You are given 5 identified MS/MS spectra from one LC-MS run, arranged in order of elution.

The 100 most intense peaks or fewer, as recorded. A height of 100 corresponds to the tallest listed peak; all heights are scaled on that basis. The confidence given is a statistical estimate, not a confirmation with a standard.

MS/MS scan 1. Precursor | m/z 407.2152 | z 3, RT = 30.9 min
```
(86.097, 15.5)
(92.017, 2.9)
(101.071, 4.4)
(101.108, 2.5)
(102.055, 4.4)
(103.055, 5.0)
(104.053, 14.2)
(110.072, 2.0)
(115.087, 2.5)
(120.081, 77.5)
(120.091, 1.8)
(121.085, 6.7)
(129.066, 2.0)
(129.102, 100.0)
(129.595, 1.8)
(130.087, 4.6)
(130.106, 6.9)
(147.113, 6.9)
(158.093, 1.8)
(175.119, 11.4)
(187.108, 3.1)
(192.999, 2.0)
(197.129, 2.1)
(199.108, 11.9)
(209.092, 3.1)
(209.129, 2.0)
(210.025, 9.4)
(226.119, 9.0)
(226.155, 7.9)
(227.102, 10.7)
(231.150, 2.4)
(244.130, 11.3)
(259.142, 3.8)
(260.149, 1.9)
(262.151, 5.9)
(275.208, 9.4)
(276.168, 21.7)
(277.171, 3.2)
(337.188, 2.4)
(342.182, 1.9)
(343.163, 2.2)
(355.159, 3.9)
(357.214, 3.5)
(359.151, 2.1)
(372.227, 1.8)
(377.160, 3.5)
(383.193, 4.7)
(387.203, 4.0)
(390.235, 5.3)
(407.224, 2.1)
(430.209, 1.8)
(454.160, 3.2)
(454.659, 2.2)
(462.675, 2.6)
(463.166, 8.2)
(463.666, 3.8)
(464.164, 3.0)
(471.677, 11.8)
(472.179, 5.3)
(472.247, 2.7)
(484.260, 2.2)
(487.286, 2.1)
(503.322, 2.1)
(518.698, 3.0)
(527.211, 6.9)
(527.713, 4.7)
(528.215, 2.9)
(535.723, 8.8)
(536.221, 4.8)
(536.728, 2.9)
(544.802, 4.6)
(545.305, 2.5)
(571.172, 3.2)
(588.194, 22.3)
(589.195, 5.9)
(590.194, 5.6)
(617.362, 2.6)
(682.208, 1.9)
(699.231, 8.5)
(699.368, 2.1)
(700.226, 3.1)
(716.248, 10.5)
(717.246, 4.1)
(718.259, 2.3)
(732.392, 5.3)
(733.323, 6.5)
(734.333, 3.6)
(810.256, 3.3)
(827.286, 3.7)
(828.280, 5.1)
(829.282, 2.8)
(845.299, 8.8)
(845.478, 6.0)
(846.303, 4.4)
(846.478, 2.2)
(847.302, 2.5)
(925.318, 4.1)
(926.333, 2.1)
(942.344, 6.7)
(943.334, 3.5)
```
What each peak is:
147.113 y1 +K
275.208 y2 +K
390.235 y3 +D
503.322 y4 +L
617.362 y5 +N
732.392 y6 +D
845.478 y7 +I
487.286 y8++ +K
544.802 y9++ +D
129.102 y1-H2O
130.087 y1-NH3
129.595 y2-NH3++
372.227 y3-H2O
187.108 y3-NH3++
86.097 immonium L/I
101.108 immonium K
104.053 immonium M
130.106 y1-H2O M+1
545.305 y9++ M+1
846.478 y7 M+1
Proposed sequence: MDKIDNLDKK
Assignment confidence: 90%
Elemental formula: C51H90N14O18S; Precursor mass error: -3.3 ppm; Share of listed intensity explained: 30%; Backbone bonds with an ion: 9 of 9; From protein: Transcriptional regulator, AsnC Family (asnC, D8DZT6); Taxon: Segatella baroniae

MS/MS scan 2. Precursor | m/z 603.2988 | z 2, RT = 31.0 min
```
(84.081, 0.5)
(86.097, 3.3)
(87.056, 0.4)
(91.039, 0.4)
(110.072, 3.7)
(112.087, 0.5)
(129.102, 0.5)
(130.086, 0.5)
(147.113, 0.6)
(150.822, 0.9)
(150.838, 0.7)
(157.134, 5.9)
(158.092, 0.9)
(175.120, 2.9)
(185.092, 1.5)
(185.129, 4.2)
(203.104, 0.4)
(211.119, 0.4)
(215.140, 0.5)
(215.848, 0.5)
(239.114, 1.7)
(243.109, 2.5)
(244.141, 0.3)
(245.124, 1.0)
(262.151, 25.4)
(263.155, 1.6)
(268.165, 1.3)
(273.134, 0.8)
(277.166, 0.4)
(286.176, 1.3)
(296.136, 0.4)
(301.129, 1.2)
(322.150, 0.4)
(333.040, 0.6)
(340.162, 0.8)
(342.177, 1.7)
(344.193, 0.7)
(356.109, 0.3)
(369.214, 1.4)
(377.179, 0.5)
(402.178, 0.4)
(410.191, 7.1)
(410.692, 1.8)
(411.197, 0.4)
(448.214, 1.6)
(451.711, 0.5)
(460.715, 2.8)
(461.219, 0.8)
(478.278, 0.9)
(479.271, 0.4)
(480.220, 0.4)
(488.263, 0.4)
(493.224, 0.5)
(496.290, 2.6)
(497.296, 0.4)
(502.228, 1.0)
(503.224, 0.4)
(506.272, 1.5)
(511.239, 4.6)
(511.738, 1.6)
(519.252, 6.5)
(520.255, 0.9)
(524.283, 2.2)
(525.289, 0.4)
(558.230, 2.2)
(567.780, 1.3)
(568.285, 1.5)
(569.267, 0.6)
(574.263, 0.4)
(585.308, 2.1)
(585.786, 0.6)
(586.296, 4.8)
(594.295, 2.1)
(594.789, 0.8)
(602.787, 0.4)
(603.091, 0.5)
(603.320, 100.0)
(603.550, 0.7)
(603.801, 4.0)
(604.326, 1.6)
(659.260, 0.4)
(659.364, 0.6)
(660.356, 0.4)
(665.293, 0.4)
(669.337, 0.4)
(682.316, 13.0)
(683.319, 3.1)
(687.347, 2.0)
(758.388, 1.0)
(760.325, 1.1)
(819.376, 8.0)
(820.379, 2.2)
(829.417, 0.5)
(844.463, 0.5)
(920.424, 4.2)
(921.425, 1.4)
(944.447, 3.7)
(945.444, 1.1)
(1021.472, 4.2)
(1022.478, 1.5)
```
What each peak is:
175.120 y1 +R
262.151 y2 +S
377.179 y3 +D
448.214 y4 +A
519.252 y5 +A
682.316 y6 +Y
819.376 y7 +H
410.191 y7++
920.424 y8 +T
460.715 y8++
1021.472 y9 +T
511.239 y9++
567.780 y10++ +L
185.129 b2 +AL
286.176 b3 +T
524.283 b5 +TH
687.347 b6 +Y
758.388 b7 +A
829.417 b8 +A
944.447 b9 +D
158.092 y1-NH3
244.141 y2-H2O
245.124 y2-NH3
502.228 y5-NH3
665.293 y6-NH3
451.711 y8-H2O++
268.165 b3-H2O
369.214 b4-H2O
506.272 b5-H2O
669.337 b6-H2O
157.134 a2
496.290 a5
594.295 parent-H2O++
594.789 parent-NH3++
185.092 internal-TT-H2O
203.104 internal-TT
211.119 internal-TH-CO
215.140 internal-LT
239.114 internal-TH
273.134 internal-HY-CO
301.129 internal-HY
322.150 internal-TTH-H2O
340.162 internal-TTH
402.178 internal-THY
503.224 internal-TTHY
86.097 immonium L/I
110.072 immonium H
112.087 immonium R-NH3
263.155 y2 M+1
410.692 y7++ M+1
411.197 y7++ M+2
461.219 y8++ M+1
497.296 a5 M+1
511.738 y9++ M+1
520.255 y5 M+1
525.289 b5 M+1
568.285 y10++ M+1
683.319 y6 M+1
820.379 y7 M+1
921.425 y8 M+1
945.444 b9 M+1
1022.478 y9 M+1
Proposed sequence: ALTTHYAADSR
Assignment confidence: 99%
Elemental formula: C51H80N16O18; Precursor mass error: -0.5 ppm; Share of listed intensity explained: 53%; Backbone bonds with an ion: 10 of 10; From protein: Outer membrane protein beta-barrel domain-containing protein (PBR_0800, D8E0H5); Taxon: Segatella baroniae

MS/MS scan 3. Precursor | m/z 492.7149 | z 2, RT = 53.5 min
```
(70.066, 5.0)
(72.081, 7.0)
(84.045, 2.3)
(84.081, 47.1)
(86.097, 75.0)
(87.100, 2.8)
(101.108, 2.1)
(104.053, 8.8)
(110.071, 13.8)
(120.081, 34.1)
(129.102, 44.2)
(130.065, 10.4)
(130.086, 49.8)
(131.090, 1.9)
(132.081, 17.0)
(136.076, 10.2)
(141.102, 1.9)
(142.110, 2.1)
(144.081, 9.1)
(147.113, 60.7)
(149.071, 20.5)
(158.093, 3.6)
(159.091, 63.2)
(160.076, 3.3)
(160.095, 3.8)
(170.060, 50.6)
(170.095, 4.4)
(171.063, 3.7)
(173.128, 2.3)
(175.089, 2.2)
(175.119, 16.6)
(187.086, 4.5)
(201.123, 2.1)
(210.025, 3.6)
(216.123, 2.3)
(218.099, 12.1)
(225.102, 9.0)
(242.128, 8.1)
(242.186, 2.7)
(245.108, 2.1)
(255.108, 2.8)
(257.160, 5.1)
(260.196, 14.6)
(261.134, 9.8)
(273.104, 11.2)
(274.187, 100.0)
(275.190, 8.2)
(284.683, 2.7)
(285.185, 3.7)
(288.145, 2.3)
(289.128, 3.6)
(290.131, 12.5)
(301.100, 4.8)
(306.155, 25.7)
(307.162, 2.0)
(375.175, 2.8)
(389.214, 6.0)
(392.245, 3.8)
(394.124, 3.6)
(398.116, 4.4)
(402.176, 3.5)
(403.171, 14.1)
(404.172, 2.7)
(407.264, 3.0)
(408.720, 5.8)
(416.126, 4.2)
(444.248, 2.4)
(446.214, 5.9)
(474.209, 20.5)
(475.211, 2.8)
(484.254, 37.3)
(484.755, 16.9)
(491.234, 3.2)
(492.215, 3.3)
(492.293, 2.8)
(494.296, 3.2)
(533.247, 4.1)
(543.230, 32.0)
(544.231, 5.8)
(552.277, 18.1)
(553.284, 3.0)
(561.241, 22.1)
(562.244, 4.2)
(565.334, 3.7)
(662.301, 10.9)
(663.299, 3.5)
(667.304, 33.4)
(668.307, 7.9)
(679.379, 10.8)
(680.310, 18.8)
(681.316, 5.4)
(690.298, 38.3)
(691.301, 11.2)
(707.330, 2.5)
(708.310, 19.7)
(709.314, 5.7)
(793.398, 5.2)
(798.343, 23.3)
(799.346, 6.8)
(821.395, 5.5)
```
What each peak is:
175.119 y1 +R
274.187 y2 +V
389.214 y3 +D
552.277 y4 +Y
667.304 y5 +D
798.343 y6 +M
158.093 y1-NH3
257.160 y2-NH3
290.131 a2
394.124 internal-DYD
72.081 immonium V
104.053 immonium M
136.076 immonium Y
159.091 immonium W
160.095 immonium W M+1
275.190 y2 M+1
553.284 y4 M+1
668.307 y5 M+1
799.346 y6 M+1
Proposed sequence: WMDYDVR
Assignment confidence: 99%
Elemental formula: C44H61N11O13S; Precursor mass error: -1.9 ppm; Share of listed intensity explained: 26%; Backbone bonds with an ion: 6 of 6; From protein: Uncharacterized protein (PBR_1226, D8DV26); Taxon: Segatella baroniae

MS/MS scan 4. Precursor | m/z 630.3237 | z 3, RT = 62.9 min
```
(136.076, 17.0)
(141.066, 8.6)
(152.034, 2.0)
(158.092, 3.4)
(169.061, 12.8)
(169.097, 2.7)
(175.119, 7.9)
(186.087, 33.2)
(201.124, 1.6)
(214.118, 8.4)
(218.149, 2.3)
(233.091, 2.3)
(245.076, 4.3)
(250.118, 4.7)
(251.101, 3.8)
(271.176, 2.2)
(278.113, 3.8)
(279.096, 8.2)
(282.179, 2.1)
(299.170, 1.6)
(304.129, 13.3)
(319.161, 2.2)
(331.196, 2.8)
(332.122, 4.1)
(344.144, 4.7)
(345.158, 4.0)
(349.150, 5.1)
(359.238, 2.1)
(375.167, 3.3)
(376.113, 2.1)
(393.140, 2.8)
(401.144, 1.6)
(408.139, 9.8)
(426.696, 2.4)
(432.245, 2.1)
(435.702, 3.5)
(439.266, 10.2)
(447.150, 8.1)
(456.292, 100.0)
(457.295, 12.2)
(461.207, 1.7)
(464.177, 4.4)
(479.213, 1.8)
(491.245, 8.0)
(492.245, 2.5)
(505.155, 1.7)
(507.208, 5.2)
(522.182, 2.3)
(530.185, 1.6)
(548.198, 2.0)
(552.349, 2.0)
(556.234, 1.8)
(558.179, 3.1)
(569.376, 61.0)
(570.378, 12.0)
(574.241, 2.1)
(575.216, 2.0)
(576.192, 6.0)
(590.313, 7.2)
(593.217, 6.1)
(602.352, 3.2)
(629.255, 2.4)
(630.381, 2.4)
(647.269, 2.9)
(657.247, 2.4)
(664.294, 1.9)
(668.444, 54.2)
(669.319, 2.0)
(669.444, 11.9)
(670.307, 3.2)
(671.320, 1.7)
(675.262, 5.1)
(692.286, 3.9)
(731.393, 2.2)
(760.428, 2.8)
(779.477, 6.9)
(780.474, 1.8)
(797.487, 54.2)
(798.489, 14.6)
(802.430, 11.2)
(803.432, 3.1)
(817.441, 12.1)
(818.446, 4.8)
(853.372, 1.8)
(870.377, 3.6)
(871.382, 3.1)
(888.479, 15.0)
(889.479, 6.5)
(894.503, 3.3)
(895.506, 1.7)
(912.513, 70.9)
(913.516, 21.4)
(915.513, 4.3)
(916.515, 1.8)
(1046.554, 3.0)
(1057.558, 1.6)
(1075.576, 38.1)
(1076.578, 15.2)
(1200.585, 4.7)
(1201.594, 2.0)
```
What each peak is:
218.149 y2 +AK
491.245 y5 +GTD
590.313 y6 +V
760.428 y8 +GL
817.441 y9 +G
888.479 y10 +A
574.241 b5
201.124 y2-NH3
556.234 b5-H2O
669.319 b6-H2O
670.307 b6-NH3
492.245 y5 M+1
818.446 y9 M+1
889.479 y10 M+1
Proposed sequence: QTETNLNSIAGGLVGTDAK
Assignment confidence: 90%
Elemental formula: C78H133N23O31; Precursor mass error: -2.4 ppm; Share of listed intensity explained: 8%; Backbone bonds with an ion: 7 of 18; From protein: Putative RagB/SusD domain protein (PBR_0605, D8DZJ9); Taxon: Segatella baroniae
Likely interfering peptide: ANYDEVIPALR (2+), giving y1 175.119, b2 186.087, b3 349.150, y3 359.238, y4 456.292, b4 464.177, y5 569.376, b5 593.217, y6 668.444, b6 692.286, y7 797.487, y8 912.513, y9 1075.576

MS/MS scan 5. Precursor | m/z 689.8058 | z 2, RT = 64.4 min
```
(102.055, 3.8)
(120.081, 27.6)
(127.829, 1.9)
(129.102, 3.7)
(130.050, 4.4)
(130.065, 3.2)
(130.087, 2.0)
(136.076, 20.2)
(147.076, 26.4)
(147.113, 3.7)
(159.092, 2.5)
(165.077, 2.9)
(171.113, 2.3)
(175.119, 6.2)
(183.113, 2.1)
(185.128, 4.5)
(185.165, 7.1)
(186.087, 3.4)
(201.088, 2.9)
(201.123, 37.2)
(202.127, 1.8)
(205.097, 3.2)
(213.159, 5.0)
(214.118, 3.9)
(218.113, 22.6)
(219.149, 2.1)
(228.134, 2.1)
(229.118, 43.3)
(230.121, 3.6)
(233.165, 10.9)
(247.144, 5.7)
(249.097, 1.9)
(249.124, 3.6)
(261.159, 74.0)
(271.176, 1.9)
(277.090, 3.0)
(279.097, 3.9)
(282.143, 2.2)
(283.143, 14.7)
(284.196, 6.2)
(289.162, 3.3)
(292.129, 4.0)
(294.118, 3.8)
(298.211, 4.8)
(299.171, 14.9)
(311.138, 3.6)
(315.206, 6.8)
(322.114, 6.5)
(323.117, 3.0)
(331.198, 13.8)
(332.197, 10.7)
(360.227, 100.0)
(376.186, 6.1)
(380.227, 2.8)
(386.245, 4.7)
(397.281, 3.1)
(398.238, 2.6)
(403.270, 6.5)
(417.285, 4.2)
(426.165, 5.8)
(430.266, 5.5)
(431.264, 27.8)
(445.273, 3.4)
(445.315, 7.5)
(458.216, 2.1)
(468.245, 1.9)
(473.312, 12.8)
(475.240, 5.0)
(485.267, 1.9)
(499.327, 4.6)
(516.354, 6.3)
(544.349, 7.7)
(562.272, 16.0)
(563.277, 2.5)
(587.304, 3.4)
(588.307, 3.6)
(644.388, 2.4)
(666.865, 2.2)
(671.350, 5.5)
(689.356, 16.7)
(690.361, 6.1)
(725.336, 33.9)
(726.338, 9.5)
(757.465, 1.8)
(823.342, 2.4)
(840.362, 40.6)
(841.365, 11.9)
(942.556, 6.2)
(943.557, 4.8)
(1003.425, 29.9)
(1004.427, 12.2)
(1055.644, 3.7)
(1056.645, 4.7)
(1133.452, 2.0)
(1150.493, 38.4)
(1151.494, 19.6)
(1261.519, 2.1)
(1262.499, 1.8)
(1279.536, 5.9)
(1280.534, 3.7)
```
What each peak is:
175.119 y1 +R
289.162 y2 +N
475.240 y3 +W
562.272 y4 +S
725.336 y5 +Y
840.362 y6 +D
1003.425 y7 +Y
1150.493 y8 +F
1279.536 y9 +E
229.118 b2 +VE
376.186 b3 +F
458.216 y3-NH3
823.342 y6-NH3
1261.519 y9-H2O
1262.499 y9-NH3
201.123 a2
426.165 internal-FYD
102.055 immonium E
120.081 immonium F
136.076 immonium Y
159.092 immonium W
202.127 a2 M+1
230.121 b2 M+1
563.277 y4 M+1
726.338 y5 M+1
841.365 y6 M+1
1004.427 y7 M+1
1151.494 y8 M+1
1280.534 y9 M+1
Proposed sequence: VEFYDYSWNR
Assignment confidence: 99%
Elemental formula: C65H83N15O19; Precursor mass error: -1.4 ppm; Share of listed intensity explained: 41%; Backbone bonds with an ion: 9 of 9; From protein: Uncharacterized protein (PBR_2193, D8DWW5); Taxon: Segatella baroniae

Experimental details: The sample analysed here came from Segatella baroniae B14. Experimental condition: strain: B14; material: cells; medium: M2-B. The peptides result from digestion with trypsin. The peptide ions were fragmented by HCD; the mass spectrometer was Q Exactive HF.